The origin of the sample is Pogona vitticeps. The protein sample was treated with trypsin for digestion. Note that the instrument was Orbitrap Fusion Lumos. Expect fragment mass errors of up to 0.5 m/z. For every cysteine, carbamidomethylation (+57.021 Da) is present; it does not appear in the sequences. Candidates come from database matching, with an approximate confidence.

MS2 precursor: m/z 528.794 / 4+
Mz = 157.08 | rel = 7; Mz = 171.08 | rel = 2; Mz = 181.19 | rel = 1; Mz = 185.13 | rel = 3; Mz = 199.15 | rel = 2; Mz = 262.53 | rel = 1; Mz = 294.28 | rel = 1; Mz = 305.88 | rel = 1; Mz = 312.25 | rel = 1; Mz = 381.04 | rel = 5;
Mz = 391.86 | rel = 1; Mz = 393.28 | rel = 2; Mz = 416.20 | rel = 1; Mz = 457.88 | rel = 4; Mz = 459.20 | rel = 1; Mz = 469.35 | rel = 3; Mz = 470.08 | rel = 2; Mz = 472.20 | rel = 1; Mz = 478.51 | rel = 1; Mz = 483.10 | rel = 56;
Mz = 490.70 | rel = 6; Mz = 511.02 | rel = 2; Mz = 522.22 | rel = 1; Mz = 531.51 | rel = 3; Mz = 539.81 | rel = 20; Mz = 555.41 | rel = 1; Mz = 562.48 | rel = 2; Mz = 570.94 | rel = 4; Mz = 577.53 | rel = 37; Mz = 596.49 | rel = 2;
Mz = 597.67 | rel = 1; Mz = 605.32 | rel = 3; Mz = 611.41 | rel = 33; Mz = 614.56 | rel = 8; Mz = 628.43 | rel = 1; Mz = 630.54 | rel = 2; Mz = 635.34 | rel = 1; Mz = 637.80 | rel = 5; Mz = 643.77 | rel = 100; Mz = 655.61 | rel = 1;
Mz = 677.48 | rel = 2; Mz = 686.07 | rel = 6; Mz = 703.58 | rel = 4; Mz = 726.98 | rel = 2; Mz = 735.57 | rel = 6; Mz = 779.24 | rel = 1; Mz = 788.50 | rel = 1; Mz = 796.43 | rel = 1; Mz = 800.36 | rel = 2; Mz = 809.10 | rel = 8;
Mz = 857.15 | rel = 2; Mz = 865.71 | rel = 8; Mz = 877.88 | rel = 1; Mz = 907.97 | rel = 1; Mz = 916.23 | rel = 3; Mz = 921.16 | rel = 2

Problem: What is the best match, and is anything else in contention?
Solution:
- AIPTLFVTEPEERRGAAVR (0.99)

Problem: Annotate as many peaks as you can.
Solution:
| m/z | ion |
|---|---|
| 185.13 | b2 |
| 381.04 | y10+++ |
| 393.28 | y7++ |
| 490.70 | y13+++ |
| 539.81 | y14+++ |
| 570.94 | y10++ |
| 577.53 | y15+++ |
| 611.41 | y6-H2O or y16+++ |
| 643.77 | y17+++ |
| 686.07 | y12++ |
| 735.57 | y13++ |
| 809.10 | y14++ |
| 865.71 | y15++ |
| 916.23 | y16++ |

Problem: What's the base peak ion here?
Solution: That's y17+++ at m/z 643.77, in other words the last 17 residues (PTLFVTEPEERRGAAVR), charge 3+.